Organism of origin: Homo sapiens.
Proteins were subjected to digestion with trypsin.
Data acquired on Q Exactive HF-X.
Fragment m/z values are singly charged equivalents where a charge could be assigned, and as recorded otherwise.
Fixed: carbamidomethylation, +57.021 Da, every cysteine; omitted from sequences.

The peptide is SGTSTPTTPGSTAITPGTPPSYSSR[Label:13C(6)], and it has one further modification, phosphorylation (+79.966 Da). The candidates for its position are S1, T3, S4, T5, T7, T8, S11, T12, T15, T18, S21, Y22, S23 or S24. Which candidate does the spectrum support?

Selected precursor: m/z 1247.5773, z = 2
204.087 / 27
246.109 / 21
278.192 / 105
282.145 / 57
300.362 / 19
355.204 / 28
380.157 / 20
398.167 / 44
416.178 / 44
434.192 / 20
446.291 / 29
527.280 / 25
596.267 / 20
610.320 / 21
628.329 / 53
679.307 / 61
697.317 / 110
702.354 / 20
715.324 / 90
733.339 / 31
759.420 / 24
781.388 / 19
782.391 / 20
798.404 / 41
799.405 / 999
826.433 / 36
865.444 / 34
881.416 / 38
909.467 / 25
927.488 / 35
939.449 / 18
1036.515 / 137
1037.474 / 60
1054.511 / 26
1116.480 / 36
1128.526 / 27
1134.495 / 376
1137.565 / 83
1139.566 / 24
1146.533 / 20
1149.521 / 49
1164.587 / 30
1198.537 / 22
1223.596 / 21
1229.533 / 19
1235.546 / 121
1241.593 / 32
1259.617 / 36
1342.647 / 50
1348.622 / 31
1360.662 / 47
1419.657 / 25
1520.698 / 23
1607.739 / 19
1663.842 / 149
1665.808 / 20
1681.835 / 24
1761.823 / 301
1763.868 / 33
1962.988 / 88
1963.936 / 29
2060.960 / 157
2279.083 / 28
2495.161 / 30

Placement on T18 fits y10 at 1134.495 and b15 at 1360.662; placement on T15 does not. Checked against y6 at 702.354 and y7 at 799.405: T18 fits, no fit for S21. The signal assigned to y6 at 702.354 and y7 at 799.405 is compatible with T18 and not with Y22. T18 bears the modification, and the peptide is SGTSTPTTPGSTAITPGT[Phospho]PPSYSSR[Label:13C(6)].

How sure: firm, 99%
Peak annotations: 355.20 y3, 702.35 y6, 799.41 y7, 1134.50 y10, 1235.55 y11, 1348.62 y12, 1419.66 y13, 1607.74 y15, 1761.82 y17, 881.42 y17(2+), 1963.94 y19, 2060.96 y20, 246.11 b3, 434.19 b5, 733.34 b8, 1146.53 b13, 1259.62 b14, 1360.66 b15, 781.39 y7-H2O, 1036.52 y10-H3PO4, 1116.48 y10-H2O, 1137.57 y11-H3PO4, 1663.84 y17-H3PO4, 1962.99 y20-H3PO4, 416.18 b5-H2O, 715.32 b8-H2O, 1128.53 b13-H2O, 1241.59 b14-H2O, 1342.65 b15-H2O, 282.15 internal PPS, 527.28 internal PGSTAI